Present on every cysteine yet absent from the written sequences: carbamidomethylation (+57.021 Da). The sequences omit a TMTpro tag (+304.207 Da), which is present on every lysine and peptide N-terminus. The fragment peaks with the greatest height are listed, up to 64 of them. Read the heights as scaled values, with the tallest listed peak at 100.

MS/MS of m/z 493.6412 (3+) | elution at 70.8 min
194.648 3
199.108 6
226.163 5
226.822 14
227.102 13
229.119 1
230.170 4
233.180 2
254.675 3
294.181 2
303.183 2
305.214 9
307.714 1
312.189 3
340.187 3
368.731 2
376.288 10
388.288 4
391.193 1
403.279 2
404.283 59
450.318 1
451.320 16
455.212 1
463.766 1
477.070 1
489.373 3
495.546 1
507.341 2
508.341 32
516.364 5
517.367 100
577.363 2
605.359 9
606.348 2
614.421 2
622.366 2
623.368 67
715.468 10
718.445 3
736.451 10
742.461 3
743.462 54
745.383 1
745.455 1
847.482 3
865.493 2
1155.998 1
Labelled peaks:
y1+ 451.320
y1++ 226.163
y2+ 508.341
y2++ 254.675
y3+ 623.368
y3++ 312.189
y4+ 736.451
y4++ 368.731
y5+ 865.493
b1+ 404.283
b2+ 517.367
b3+ 614.421
b4+ 743.462
y3-H2O+ 605.359
y3-NH3+ 606.348
y4-H2O+ 718.445
y5-H2O+ 847.482
a1+ 376.288
a2+ 489.373
a4+ 715.468
int. PE-CO 199.108
int. PE 227.102
int. LN[Deamidated] 229.119
int. LPE 340.187
int. PELN[Deamidated] 455.212
whole tag 305.214
Call: VLPELN[Deamidated]GK
Certainty: 98%
Formula: C55[13C]14H117N11[15N]4O19
Error: +1.1 ppm
Cleavages seen: 7 of 7
Observed mass: 1477.902 Da

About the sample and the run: Digestion was done with trypsin. The spectra were recorded on Orbitrap Fusion Lumos.